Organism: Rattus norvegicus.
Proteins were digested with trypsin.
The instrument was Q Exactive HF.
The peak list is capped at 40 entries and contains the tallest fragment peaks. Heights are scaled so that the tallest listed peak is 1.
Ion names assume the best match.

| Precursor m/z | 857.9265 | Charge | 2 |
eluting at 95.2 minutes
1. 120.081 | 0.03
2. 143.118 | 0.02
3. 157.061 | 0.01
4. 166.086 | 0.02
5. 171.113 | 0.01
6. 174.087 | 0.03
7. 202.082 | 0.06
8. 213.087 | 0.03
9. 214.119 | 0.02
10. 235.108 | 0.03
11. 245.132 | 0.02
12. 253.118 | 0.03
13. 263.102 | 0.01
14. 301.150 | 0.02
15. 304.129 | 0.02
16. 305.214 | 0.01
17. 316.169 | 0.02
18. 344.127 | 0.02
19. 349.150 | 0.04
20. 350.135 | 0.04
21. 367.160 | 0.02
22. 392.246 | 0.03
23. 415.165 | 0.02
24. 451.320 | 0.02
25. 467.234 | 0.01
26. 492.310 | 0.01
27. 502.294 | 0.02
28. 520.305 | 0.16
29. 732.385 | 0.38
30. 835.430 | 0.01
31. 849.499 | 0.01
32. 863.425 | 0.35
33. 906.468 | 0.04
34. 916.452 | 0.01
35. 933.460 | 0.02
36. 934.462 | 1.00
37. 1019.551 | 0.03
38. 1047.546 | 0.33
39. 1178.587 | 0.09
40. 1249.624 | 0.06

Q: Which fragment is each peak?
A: 166.086 -> y1 +F, 253.118 -> y2 +S, 367.160 -> y3 +N, 392.246 -> b1 +(+304.21)-S, 520.305 -> b2 +Q, 732.385 -> b4 +PD, 863.425 -> b5 +M, 934.462 -> b6 +A, 1047.546 -> b7 +I, 1178.587 -> b8 +M, 1249.624 -> b9 +A, 235.108 -> y2-H2O, 349.150 -> y3-H2O, 350.135 -> y3-NH3, 502.294 -> b2-H2O, 916.452 -> b6-H2O, 492.310 -> a2, 835.430 -> a5, 906.468 -> a6, 1019.551 -> a7, 143.118 -> int. AV-CO, 171.113 -> int. AV, 174.087 -> int. NS-CO, 202.082 -> int. NS, 213.087 -> int. PD, 214.119 -> int. VN, 245.132 -> int. IM, 301.150 -> int. VNS, 316.169 -> int. MAI, 344.127 -> int. PDM, 415.165 -> int. PDMA, 120.081 -> immonium F, 305.214 -> intact tag

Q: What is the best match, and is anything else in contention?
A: (+304.21)-SQPDMAIMAVNSF (0.99)

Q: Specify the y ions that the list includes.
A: y1, y2 and y3.

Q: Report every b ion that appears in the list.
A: b1, b2, b4, b5, b6, b7, b8 and b9.